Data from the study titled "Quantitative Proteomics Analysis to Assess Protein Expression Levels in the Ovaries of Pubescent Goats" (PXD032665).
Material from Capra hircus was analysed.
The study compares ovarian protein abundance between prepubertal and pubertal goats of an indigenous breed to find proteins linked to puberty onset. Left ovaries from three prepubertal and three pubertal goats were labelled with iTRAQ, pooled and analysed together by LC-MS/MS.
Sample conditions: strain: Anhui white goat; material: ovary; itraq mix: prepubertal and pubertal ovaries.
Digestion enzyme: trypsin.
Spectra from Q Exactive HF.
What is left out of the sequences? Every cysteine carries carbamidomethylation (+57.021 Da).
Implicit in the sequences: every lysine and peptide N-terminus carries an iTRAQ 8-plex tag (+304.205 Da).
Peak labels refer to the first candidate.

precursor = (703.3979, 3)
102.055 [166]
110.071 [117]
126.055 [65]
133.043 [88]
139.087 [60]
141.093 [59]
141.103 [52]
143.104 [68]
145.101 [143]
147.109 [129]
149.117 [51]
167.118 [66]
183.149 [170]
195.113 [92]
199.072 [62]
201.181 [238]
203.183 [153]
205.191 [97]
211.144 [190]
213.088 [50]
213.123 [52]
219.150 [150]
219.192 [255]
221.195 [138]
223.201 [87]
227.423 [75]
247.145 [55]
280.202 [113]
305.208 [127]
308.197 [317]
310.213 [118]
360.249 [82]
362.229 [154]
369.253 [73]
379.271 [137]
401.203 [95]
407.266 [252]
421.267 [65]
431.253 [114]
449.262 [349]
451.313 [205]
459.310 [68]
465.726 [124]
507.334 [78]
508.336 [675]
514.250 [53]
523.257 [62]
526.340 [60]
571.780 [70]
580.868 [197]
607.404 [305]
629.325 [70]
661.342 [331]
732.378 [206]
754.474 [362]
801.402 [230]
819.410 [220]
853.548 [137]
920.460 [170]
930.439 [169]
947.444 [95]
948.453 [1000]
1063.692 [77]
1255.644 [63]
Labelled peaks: 451.313 is y1; 508.336 is y2; 607.404 is y3; 754.474 is y4; 853.548 is y5; 580.868 is y8^2; 362.229 is b1; 449.262 is b2; 661.342 is b4; 732.378 is b5; 819.410 is b6; 948.453 is b7; 1255.644 is b10; 431.253 is b2-H2O; 801.402 is b6-H2O; 930.439 is b7-H2O; 421.267 is a2; 920.460 is a7; 167.118 is PP-CO internal; 183.149 is PL-CO internal; 195.113 is PP internal; 211.144 is PL internal; 213.088 is PD internal; 247.145 is VF internal; 308.197 is PPL internal; 310.213 is PLV internal; 407.266 is PPLV internal; 102.055 is E immonium; 305.208 is intact tag
Rank 1: GSPDASEPPLVFVGK
Certainty: near certain
Mods: only the fixed ones; Elemental formula: C82[13C]14H154N22[15N]2O28; Monoisotopic mass: 2107.1775 Da; Precursor mass error: -2.7 ppm; Matched intensity: 66%; Bond coverage: 11 of 14; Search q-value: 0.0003; From protein: Cytosol aminopeptidase (LAP3, A0A452DVV1); Protein's organism: Capra hircus; Neutral mass: 2107.172 Da; Order not fixed by the main ion series: P3-D4, P8-L10